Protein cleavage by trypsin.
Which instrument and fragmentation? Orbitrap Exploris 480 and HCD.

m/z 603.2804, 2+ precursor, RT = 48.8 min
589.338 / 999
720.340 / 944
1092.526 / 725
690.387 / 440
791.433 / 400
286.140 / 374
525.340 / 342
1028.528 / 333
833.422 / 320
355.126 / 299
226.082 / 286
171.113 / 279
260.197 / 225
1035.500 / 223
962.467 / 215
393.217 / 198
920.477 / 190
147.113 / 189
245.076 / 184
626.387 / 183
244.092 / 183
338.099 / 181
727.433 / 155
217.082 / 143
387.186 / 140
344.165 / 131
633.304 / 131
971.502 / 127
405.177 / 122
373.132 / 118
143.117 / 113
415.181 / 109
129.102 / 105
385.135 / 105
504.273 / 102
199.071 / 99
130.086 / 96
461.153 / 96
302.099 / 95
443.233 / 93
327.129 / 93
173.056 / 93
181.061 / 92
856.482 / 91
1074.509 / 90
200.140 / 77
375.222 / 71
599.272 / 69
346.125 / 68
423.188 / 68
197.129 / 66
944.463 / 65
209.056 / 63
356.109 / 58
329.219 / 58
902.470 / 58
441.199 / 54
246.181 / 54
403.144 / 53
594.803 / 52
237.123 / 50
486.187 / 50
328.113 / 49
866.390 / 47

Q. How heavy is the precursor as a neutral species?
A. The neutral mass is 1204.546 Da, from (m/z − 1.00728) × 2.

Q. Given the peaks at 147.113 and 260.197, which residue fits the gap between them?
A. Delta = 113.084; match: leucine or isoleucine (L/I) (residue mass 113.084).

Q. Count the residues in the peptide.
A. 10 residues.

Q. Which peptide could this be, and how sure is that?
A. ENELSEEDLK, firm

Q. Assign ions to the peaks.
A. [(129.10, "y1-18"), (130.09, "y1-17"), (147.11, "y1"), (226.08, "b2-18"), (244.09, "b2"), (260.20, "y2"), (328.11, "internal SEE-18"), (346.13, "internal SEE"), (355.13, "b3-18"), (356.11, "b3-17"), (373.13, "b3"), (375.22, "y3"), (461.15, "internal SEED"), (633.30, "y5"), (720.34, "y6"), (833.42, "y7"), (944.46, "y8-18"), (962.47, "y8")]
Looks chimeric with: IGDETTPVM(ox)VK (2+), giving b2 171.11, y2 246.18, b3 286.14, y3 393.22, b4 415.18, y5 589.34, y6 690.39, y7 791.43, y8 920.48, y9 1035.50, y10 1092.53